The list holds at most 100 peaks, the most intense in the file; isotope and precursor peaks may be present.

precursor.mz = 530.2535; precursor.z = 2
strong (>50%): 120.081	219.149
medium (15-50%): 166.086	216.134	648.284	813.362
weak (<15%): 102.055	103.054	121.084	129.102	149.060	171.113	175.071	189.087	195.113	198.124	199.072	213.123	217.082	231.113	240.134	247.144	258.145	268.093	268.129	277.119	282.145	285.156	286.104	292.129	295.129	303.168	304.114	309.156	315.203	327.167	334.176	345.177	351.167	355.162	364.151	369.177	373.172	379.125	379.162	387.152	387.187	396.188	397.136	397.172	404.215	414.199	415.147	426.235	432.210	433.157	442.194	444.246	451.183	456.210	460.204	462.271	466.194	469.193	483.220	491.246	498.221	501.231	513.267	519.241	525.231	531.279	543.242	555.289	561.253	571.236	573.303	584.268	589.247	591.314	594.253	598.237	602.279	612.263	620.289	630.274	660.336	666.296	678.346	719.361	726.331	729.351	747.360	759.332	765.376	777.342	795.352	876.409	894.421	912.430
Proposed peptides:
1) FVSKESSEF (prob. 99%)
Elemental formula: C48H70N10O17 | Calculated mass: 1058.4920 Da | Intensity explained: 73% | Cleavages seen: 8 of 8 | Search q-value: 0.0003 | Source protein: Protein disulfide-isomerase 2 (pdi-2, Q17770) | Organism: Caenorhabditis elegans | Measured neutral mass: 1058.492 Da | Residues the ladder does not order: none
Peak labels: 102.06 [imm E], 120.08 [imm F], 121.08 [imm F+i], 166.09 [y1], 175.07 [internal SS], 189.09 [internal ES-CO], 198.12 [internal SK-H2O], 199.07 [internal ES-H2O], 216.13 [internal SK], 217.08 [internal ES], 219.15 [a2], 240.13 [internal KE-H2O], 247.14 [b2], 258.15 [internal KE], 277.12 [y2-H2O], 286.10 [internal ESS-H2O], 295.13 [y2], 304.11 [internal ESS], 315.20 [internal VSK], 327.17 [internal SKE-H2O], 334.18 [b3], 345.18 [internal SKE], 364.15 [y3-H2O], 432.21 [internal SKES], 433.16 [internal ESSE], 444.25 [internal VSKE], 451.18 [y4-H2O], 462.27 [b4], 469.19 [y4], 573.30 [b5-H2O], 591.31 [b5], 598.24 [y5], 660.34 [b6-H2O], 678.35 [b6], 726.33 [y6], 747.36 [b7-H2O], 765.38 [b7], 795.35 [y7-H2O], 813.36 [y7], 876.41 [b8-H2O], 894.42 [b8], 912.43 [y8]

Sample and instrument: Taxon: Caenorhabditis elegans. The sample: strain: syp-4::ha(ie29); gfp::cosa-1(meIs8); genotype: HA-tagged SYP-4, GFP-tagged COSA-1; material: meiotic nuclei from germline; time: young adult (48 hours after L1); medium: peptone-enriched nematode growth medium with E. coli OP50; treatment: bait: anti-HA antibody (SYP-4::HA); extract: anti-HA immunoprecipitation, in-gel digestion. Digestion enzyme: chymotrypsin.